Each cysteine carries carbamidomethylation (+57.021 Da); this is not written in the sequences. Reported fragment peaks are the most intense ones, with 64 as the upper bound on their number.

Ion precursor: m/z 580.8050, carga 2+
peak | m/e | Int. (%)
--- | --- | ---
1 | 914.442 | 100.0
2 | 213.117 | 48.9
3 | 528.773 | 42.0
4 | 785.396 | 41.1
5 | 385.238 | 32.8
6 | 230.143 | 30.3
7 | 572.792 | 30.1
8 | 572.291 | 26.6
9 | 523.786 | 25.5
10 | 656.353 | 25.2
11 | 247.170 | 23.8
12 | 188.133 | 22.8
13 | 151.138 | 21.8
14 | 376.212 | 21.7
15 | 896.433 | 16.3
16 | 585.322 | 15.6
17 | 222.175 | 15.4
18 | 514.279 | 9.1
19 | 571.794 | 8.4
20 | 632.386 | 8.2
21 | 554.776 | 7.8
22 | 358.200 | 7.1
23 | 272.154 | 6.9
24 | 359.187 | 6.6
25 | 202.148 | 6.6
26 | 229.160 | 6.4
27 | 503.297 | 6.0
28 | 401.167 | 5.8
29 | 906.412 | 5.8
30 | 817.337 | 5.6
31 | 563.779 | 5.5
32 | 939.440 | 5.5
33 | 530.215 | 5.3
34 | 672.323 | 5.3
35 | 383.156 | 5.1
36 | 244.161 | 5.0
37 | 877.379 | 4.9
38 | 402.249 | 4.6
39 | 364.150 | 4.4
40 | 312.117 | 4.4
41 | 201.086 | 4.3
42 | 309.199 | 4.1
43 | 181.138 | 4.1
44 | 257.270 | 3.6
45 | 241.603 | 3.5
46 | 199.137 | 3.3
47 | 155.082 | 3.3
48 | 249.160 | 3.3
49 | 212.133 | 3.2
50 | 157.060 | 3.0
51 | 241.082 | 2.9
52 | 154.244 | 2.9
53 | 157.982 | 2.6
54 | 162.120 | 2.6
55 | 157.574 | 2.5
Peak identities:
mz,ion
151.138,y1
222.175,y2
385.238,y3
514.279,y4
585.322,y5
656.353,y6
785.396,y7
914.442,y8
523.786,y9++
247.170,b2
376.212,b3
939.440,b8
896.433,y8-H2O
229.160,b2-H2O
230.143,b2-NH3
358.200,b3-H2O
359.187,b3-NH3
571.794,p-H2O++
572.291,p-NH3++
201.086,int. EA
364.150,int. AEY
401.167,int. EEAA
572.792,p-NH3++ isotope
Best hit: NK(+4.03)EEAAEYAK(+4.03)
Certainty: 99%
Alternatives: -
Modified residues: a SILAC label on K2 and a SILAC label on K10; Calculated monoisotopic mass: 1159.5961 Da; Mass error: -0.5 ppm; Explained intensity: 66%; Backbone bonds with an ion: 9 of 9; Organism: Homo sapiens; Neutral mass: 1159.595 Da; Residues the ladder does not order: none

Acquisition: Source organism: Homo sapiens. Which instrument? Q Exactive.